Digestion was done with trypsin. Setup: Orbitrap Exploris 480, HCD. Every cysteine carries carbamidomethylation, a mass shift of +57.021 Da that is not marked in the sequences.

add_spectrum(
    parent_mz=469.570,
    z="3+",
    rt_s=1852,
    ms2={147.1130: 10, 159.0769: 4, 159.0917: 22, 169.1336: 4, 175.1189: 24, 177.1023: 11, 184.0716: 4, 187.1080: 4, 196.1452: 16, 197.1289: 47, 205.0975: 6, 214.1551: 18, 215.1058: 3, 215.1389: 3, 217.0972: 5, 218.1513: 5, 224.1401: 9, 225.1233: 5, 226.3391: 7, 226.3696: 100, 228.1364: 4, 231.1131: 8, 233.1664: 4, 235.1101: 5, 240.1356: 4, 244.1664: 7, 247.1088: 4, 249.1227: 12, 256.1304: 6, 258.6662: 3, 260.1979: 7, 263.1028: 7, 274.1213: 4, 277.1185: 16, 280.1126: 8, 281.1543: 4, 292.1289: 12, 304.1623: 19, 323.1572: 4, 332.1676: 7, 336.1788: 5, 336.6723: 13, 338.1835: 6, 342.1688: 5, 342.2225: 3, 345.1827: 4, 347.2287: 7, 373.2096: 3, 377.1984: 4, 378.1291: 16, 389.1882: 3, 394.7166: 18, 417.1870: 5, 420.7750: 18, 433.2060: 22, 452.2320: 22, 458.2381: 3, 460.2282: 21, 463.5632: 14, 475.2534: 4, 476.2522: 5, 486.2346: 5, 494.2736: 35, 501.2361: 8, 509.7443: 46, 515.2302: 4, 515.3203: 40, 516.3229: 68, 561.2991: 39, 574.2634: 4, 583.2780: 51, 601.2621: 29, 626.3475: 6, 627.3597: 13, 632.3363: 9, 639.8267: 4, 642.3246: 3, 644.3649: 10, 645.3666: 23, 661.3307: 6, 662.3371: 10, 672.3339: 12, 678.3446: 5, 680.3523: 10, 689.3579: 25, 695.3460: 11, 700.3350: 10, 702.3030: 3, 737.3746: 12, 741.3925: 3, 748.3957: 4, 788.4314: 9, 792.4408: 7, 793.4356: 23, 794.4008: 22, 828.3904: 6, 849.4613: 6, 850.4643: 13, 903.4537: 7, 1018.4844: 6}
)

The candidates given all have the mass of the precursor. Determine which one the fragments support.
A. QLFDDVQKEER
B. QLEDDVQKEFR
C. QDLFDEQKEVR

A: QLFDDVQKEER. The b and y ion matches total 15 for A, 3 for B and 6 for C.

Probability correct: 99%
Peak labels: y1 at 175.1189 | a2 at 214.1551 | b2-18 at 224.1401 | b2-17 at 225.1233 | y4^2 at 281.1543 | y2 at 304.1623 | y5-18^2 at 336.1788 | y5-17^2 at 336.6723 | y5^2 at 345.1827 | internal FDD at 378.1291 | y9^3 at 389.1882 | y6^2 at 394.7166 | y3 at 433.2060 | y7^2 at 452.2320 | p-18^3 at 463.5632 | b4-18 at 486.2346 | y8-17^2 at 501.2361 | y8^2 at 509.7443 | y4 at 561.2991 | y9^2 at 583.2780 | b5-18 at 601.2621 | y10^2 at 639.8267 | y5-17 at 672.3339 | y5 at 689.3579 | b6-18 at 700.3350 | y6 at 788.4314 | b7-18 at 828.3904 | y7 at 903.4537 | y8 at 1018.4844
Probable co-eluting peptide: SGFEPASLK/2 at m/z 468.25, with y1 at 147.1130 | y2 at 260.1979 | b3 at 292.1289 | y3 at 347.2287 | y5 at 515.3203 | y6 at 644.3649